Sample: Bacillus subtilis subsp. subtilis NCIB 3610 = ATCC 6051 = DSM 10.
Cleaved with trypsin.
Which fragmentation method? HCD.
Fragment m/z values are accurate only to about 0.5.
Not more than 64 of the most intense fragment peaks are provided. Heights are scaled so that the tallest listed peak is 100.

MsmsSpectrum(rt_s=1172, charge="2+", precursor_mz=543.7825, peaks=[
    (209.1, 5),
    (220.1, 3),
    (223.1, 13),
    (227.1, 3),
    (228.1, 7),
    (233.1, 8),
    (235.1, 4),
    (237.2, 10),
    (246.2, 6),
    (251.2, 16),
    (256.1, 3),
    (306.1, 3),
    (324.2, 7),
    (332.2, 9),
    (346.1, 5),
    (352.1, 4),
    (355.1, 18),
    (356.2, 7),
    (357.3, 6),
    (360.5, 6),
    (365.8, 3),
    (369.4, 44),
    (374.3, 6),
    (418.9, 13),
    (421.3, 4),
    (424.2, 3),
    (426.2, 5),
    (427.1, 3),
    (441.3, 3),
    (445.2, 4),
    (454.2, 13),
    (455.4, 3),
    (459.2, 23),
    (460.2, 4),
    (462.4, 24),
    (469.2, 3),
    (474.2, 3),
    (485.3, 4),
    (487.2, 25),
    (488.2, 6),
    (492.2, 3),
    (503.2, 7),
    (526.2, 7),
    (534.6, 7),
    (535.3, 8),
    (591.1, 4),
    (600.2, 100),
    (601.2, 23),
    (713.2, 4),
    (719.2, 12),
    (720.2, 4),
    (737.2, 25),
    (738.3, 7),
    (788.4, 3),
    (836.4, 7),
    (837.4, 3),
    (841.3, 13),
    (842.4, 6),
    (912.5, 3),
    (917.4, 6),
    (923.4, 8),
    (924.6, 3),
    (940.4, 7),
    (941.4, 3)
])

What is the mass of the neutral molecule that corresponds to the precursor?
1085.550 Da, found by subtracting 1.00728 from the m/z and multiplying the difference by 2.

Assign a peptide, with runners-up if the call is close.
1. YSVHPEQVK (prob. 0.99)

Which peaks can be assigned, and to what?
246.2 y2, 374.3 y3, 503.2 y4, 600.2 y5, 737.2 y6, 369.4 y6²⁺, 836.4 y7, 418.9 y7²⁺, 462.4 y8²⁺, 251.2 b2, 487.2 b4, 713.2 b6, 841.3 b7, 940.4 b8, 228.1 y2-H2O, 485.3 y4-H2O, 719.2 y6-H2O, 233.1 b2-H2O, 332.2 b3-H2O, 469.2 b4-H2O, 223.1 a2, 459.2 a4, 488.2 b4 isotope, 601.2 y5 isotope, 738.3 y6 isotope, 837.4 y7 isotope, 842.4 b7 isotope, 941.4 b8 isotope

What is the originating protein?
4-deoxy-L-threo-5-hexosulose-uronate ketol-isomerase (kduI, P50843), residues 5 to 13.